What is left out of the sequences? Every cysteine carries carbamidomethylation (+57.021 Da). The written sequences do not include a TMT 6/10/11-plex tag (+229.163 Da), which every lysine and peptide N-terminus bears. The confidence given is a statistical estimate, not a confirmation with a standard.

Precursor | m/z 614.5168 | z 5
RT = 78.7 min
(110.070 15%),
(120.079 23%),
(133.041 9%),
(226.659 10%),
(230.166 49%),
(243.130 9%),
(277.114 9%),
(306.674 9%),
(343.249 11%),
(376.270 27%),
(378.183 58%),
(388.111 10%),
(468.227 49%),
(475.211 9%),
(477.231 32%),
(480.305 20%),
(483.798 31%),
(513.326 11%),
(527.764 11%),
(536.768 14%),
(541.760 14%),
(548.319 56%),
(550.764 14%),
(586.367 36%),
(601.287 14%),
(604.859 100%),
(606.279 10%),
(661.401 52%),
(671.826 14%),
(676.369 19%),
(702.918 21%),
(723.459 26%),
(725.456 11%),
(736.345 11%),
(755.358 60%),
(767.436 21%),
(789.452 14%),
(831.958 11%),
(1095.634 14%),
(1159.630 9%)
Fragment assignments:
376.270 → y1+ +K
513.326 → y2+ +H
723.459 → y4+ +PL
483.798 → y6++ +SR
1095.634 → y7+ +E
548.319 → y7++
604.859 → y8++ +L
661.401 → y9++ +I
343.249 → b1+ +L
480.305 → b2+ +H
755.358 → b4+ +CD
378.183 → b4++
477.231 → b6++ +PT
550.764 → b7++ +F
671.826 → b9++ +EL
736.345 → b10++ +E
468.227 → b6-H2O++
541.760 → b7-H2O++
606.279 → b8-H2O++
243.130 → internal EL
277.114 → internal FE
475.211 → internal PTFE
110.070 → immonium H
120.079 → immonium F
133.041 → immonium C(cam)
230.166 → cleaved tag
Best hit: LHCDPTFELEEM[+15.9949]ILESRPLHK
Posterior probability: 0.99
Runners-up: none found
PTMs: oxidation on M12; Error: -13.0 ppm; Explained intensity: 78%; Taxon: Mus musculus; Residues whose order the peaks leave open: C3-D4, P5-T6, E8-L9, E11-M12, S16-R17, P18-L19

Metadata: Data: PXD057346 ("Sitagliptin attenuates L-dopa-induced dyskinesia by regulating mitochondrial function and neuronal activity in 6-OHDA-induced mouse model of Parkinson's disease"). The sample material stems from Mus musculus. Recorded for this sample: run type: fraction series; material: striatum; mixed conditions: vehicle + L-dopa and sitagliptin + L-dopa; fraction: fraction 01. Digestion: trypsin. The spectra come from Orbitrap Exploris 240, and fragmentation was by HCD.